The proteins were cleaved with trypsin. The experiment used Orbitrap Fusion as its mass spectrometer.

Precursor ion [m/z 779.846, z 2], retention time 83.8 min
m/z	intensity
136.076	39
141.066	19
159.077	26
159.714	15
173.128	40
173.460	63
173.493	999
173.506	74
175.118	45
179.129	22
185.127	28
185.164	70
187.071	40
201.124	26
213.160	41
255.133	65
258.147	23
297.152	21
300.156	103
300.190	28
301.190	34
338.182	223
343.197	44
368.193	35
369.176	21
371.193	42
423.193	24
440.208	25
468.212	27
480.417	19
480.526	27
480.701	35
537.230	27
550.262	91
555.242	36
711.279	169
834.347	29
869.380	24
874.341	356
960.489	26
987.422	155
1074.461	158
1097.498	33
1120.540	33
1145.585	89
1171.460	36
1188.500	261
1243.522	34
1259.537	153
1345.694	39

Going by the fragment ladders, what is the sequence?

The precursor ion at m/z 779.846 carries charge 2+, so its neutral mass is 1557.677 Da.

y ladder, read from the C-terminal end, beginning with water plus a proton (19.018):
y1 175.118: +156.100 = R
y2 338.182: +163.064 = Y
y4 550.262: +212.080 = maybe D + P; order not shown
y5 711.279: +161.017 = C(+58.01)
y6 874.341: +163.062 = Y
y7 987.422: +113.081 = L/I
y8 1074.461: +87.039 = S
y9 1188.500: +114.039 = N
y10 1259.537: +71.037 = A
What is left from the last y ion to MH+: 299.15 = maybe L/I + W; order not shown

From a start of one proton (1.007), the b ions read from the N-terminal end:
b 187.071: +186.064 = maybe W, or A + D, or E + G; order not shown
b 300.156: +113.085 = L/I
b 371.193: +71.037 = A

Partial sequence: (186.064 Da)LANSLYC(cm)(212.080 Da)YR. L is written for L/I.

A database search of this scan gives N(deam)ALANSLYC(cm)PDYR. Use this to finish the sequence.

N(deam)A weighs 186.064, for the gap of 186.064.
PD weighs 212.080, for the gap of 212.080.
Peptide mass: 1557.677 Da (calculated).

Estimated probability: 95%
Fragment assignments: 136.076 [imm(Y)] | 159.077 [a_2] | 173.128 [int SL-CO] | 175.118 [y_1] | 185.127 [int AL] | 187.071 [b_2] | 201.124 [int SL] | 300.156 [b_3] | 338.182 [y_2] | 343.197 [a_4] | 371.193 [b_4] | 468.212 [b_5-NH3] | 550.262 [y_4] | 555.242 [b_6-NH3] | 711.279 [y_5] | 874.341 [y_6] | 987.422 [y_7] | 1074.461 [y_8] | 1188.500 [y_9] | 1259.537 [y_10]